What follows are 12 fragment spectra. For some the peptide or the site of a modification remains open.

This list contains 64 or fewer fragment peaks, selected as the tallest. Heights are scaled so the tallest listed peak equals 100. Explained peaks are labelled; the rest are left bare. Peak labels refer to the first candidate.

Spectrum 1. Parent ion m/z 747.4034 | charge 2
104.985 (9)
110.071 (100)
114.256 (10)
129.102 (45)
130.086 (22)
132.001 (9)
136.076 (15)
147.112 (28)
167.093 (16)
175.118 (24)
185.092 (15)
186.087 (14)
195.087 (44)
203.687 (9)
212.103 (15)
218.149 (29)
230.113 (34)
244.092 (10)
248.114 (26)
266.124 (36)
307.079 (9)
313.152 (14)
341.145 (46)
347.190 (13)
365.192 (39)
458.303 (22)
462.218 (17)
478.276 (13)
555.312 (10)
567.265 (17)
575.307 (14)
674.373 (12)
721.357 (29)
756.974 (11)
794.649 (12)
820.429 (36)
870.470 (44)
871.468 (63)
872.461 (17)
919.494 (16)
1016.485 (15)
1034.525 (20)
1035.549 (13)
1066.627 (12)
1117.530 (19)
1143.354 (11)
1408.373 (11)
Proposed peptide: no reliable match
Measured neutral mass: 1492.792 Da

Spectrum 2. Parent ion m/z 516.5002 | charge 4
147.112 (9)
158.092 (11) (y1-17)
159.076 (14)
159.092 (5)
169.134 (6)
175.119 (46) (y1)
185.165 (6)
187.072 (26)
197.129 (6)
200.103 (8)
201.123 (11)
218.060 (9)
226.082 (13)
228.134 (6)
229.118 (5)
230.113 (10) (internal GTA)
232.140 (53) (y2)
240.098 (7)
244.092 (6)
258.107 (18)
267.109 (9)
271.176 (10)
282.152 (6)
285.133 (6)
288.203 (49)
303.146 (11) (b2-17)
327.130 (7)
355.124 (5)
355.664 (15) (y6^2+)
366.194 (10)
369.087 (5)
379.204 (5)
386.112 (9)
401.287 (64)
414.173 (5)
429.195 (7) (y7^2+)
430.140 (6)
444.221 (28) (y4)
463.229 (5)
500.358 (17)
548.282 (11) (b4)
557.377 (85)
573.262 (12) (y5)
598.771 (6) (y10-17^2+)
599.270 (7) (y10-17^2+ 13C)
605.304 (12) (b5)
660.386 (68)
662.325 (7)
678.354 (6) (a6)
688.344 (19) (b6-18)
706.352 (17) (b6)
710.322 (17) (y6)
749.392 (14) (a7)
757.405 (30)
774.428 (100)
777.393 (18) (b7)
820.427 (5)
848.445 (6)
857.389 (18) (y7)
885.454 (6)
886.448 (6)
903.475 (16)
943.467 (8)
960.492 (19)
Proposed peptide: YRLDGTAAQEVFHEPDGR picked at isotope +2
Chance of being right: 80%
Could also be: YRLDGTAAEEVFHEPDGR picked at isotope +1 (confidence 20%)
Measured neutral mass: 2061.972 Da (M+2 peak)

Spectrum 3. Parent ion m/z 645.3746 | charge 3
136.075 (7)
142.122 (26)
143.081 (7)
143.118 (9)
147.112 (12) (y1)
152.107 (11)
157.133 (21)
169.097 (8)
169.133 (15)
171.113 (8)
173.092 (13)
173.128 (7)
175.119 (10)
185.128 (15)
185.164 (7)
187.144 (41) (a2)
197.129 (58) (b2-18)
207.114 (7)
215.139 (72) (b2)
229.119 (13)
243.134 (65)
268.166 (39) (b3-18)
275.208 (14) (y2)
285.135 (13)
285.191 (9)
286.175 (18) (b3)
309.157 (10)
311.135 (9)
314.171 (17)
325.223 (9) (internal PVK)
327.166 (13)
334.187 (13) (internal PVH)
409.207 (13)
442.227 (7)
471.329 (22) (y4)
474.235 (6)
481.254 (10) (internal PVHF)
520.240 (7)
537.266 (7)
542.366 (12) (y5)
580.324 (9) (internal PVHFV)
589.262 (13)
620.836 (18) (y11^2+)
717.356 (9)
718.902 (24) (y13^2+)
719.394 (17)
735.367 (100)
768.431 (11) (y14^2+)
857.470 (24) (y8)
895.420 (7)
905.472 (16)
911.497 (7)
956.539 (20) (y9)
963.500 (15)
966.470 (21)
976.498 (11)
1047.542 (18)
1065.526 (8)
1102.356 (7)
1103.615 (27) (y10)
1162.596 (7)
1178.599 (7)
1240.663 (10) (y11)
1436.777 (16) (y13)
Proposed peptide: LTAIVPVHFVGED[+14.0157]APVKK
Chance of being right: 50%
Could also be: LTAIVPVHFVGE[+14.0157]DAPVKK (confidence 35%)
Measured neutral mass: 1933.102 Da

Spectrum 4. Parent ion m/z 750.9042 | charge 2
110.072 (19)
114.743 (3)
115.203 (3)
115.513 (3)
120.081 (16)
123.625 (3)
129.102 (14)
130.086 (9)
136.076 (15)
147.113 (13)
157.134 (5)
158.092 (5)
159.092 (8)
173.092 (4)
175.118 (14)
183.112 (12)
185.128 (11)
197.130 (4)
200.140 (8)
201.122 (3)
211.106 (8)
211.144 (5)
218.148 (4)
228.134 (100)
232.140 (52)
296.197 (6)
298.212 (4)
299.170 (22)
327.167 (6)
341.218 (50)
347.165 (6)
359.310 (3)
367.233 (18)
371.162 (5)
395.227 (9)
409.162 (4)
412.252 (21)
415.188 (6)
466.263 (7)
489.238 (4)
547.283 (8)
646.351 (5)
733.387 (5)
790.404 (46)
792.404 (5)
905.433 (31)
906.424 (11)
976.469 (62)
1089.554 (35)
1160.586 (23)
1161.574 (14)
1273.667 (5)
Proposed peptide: unidentified
Measured neutral mass: 1499.794 Da

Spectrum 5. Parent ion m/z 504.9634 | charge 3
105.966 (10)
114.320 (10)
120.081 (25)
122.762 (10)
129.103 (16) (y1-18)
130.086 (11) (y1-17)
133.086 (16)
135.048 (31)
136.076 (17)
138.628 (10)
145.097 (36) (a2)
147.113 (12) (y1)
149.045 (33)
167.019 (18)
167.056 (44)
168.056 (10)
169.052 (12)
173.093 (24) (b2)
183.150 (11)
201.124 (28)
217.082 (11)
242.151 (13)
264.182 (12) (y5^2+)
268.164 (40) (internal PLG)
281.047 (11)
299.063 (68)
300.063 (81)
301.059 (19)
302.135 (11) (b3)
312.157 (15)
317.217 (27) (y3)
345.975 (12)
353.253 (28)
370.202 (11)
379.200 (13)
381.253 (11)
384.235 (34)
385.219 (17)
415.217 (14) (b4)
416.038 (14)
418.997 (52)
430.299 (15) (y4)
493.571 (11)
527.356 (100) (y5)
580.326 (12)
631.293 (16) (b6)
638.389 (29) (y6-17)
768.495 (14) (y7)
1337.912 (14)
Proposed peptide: TAELDTLLQPLGIK picked at isotope +1
Chance of being right: 99%
Measured neutral mass: 1511.868 Da (M+1 peak)

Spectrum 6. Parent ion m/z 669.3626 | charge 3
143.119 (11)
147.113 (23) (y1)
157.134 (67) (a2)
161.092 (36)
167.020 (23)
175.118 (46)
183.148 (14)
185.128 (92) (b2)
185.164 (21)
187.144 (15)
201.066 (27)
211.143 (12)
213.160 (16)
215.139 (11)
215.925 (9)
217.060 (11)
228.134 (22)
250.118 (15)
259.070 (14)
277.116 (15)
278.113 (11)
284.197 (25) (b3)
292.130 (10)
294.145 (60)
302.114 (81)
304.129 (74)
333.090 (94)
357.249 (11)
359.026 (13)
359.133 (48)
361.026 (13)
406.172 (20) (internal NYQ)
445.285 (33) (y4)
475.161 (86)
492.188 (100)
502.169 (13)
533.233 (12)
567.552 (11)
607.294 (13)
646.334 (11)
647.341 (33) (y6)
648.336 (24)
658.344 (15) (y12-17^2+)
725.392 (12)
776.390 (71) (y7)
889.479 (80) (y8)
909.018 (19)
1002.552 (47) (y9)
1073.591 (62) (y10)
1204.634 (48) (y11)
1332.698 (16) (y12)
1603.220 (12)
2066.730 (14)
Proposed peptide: IAVLNYQMALLESDAAK[+27.9949]K
Chance of being right: 75%
Measured neutral mass: 2005.066 Da

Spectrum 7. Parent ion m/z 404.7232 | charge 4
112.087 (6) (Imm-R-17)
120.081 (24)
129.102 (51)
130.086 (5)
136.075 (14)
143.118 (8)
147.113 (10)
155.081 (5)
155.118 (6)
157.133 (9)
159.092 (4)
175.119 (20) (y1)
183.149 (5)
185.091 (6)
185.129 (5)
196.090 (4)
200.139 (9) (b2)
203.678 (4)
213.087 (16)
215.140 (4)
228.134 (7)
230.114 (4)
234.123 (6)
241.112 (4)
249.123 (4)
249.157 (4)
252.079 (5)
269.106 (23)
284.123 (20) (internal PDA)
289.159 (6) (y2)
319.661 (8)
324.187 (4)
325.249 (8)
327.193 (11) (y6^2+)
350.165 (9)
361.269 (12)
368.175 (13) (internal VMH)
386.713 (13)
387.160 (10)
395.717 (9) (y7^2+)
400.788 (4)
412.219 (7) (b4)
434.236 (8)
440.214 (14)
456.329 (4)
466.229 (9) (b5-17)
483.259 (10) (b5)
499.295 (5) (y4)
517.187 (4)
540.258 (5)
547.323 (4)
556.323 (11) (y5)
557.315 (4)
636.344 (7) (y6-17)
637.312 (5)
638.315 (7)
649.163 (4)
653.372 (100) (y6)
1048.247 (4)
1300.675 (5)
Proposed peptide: AKPDAIVMHPGPINR
Chance of being right: 99%
Measured neutral mass: 1614.864 Da

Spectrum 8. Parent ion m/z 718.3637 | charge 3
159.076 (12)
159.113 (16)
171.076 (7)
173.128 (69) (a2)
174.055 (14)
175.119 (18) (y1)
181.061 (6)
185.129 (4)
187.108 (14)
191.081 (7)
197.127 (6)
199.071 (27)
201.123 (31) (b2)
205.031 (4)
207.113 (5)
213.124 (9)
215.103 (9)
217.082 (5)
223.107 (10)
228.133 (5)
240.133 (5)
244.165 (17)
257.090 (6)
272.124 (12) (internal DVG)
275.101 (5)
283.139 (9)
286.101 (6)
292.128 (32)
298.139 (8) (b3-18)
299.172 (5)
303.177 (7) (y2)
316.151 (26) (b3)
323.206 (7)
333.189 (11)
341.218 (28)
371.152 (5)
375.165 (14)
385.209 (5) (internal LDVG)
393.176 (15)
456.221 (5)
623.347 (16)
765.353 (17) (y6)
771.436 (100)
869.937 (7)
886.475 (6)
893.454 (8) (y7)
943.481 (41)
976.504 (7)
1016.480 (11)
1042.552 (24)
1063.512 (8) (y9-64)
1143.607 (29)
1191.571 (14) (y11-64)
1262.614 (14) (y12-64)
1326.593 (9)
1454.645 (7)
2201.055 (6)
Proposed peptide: SLDVGLLQAGASM[+15.9949]KGEFEQR picked at isotope +1
Chance of being right: 90%
Measured neutral mass: 2152.069 Da (M+1 peak)

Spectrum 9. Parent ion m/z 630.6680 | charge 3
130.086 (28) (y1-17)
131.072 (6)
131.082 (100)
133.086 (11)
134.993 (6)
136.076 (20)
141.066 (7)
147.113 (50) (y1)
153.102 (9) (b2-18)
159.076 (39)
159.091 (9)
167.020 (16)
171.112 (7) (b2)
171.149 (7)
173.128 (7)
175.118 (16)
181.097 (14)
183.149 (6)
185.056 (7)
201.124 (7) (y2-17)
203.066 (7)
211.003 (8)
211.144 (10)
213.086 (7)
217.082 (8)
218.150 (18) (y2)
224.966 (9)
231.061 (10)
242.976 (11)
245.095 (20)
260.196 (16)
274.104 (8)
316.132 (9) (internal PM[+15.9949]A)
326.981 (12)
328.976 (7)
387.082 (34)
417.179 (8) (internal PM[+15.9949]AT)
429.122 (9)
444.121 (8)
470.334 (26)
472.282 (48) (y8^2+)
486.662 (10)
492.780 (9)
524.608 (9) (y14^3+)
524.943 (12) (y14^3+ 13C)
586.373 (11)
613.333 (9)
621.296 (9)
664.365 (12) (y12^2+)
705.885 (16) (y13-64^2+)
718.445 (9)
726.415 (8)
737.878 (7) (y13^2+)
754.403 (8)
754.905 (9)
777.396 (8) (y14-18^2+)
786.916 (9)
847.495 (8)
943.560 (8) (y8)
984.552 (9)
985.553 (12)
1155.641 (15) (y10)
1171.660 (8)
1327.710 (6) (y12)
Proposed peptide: LGFPM[+15.9949]ATPDLRDEVLAK picked at isotope +1
Chance of being right: 90%
Measured neutral mass: 1888.982 Da (M+1 peak)

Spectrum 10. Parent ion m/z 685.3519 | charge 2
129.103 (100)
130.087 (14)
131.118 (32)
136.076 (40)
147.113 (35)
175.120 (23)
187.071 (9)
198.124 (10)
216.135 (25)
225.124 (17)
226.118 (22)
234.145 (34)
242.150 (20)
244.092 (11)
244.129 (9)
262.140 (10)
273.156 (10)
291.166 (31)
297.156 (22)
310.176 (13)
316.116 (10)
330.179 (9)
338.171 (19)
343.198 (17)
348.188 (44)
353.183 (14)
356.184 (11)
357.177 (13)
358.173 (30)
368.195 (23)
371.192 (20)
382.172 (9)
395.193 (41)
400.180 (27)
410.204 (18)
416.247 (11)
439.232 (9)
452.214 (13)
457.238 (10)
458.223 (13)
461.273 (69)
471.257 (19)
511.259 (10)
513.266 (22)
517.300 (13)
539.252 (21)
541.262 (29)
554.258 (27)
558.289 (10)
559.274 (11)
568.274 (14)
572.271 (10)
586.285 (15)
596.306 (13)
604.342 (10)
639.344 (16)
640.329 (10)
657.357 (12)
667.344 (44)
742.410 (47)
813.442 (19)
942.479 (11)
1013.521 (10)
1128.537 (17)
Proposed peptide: no confident match
Measured neutral mass: 1368.689 Da

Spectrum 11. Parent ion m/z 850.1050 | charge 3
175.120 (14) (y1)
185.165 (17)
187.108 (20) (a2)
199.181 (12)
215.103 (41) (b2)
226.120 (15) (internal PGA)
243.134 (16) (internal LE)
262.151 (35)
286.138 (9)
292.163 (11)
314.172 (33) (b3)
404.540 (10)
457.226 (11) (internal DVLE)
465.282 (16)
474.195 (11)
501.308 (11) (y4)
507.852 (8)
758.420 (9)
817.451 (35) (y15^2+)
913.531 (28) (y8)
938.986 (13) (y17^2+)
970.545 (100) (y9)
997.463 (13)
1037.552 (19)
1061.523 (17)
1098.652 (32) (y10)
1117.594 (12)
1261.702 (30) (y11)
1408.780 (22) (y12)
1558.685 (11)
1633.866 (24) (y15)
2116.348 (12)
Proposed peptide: VDVLEDENPGAFYKGPMALLVNR picked at isotope +1
Chance of being right: 98%
Measured neutral mass: 2547.293 Da (M+1 peak)

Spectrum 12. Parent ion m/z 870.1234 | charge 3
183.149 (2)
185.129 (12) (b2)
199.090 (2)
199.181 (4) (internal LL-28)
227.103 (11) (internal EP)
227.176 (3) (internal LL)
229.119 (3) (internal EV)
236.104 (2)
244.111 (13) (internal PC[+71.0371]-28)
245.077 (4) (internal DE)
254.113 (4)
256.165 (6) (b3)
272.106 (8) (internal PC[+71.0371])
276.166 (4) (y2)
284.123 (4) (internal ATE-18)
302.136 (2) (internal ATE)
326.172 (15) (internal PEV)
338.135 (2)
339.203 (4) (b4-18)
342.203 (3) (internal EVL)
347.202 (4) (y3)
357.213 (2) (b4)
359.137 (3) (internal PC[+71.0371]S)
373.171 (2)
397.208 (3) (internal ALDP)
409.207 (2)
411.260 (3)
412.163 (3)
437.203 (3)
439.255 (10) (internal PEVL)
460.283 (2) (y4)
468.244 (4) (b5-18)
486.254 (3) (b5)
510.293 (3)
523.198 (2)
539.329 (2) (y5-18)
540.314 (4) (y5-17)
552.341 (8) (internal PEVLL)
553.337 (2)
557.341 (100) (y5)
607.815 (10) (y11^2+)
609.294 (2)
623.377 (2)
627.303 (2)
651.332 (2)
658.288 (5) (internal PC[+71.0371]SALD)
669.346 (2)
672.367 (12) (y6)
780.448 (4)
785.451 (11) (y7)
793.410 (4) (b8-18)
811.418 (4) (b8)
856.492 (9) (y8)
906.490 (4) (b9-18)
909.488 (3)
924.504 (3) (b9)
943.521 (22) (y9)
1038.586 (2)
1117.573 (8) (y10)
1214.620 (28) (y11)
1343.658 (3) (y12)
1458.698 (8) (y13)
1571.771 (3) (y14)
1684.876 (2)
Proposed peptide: AIATEPEVLLLDEPC[+71.0371]SALDPIATR
Chance of being right: 75%
Measured neutral mass: 2607.348 Da

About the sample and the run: Digestion of the proteins employed trypsin. Instrument: Q Exactive; fragmentation: HCD.